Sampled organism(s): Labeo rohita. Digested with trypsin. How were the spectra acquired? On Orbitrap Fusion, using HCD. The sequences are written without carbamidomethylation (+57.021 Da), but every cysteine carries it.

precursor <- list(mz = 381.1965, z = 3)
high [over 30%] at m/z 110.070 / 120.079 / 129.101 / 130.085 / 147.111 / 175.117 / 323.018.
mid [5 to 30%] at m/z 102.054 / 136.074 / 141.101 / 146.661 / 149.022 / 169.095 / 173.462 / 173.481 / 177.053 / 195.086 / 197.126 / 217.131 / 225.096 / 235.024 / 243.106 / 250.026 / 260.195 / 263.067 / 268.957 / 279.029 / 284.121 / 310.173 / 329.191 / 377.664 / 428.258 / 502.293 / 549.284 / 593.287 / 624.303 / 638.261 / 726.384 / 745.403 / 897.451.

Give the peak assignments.
imm. H: 110.07
imm. F: 120.08
y1-H2O: 129.10
y1-NH3: 130.09
y1: 147.11
a2: 217.13
y2: 260.20
b7++: 377.66
y4: 502.29
y6: 726.38
y8: 897.45

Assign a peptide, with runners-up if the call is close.
PFGNSHNQLK
Estimated confidence: secure, 99%
Other possibilities: n/a

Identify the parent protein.
creatine kinase (ROHU_021938, A0A498MSZ6), residues 2 to 11; it is shared, with other genes numbering 1.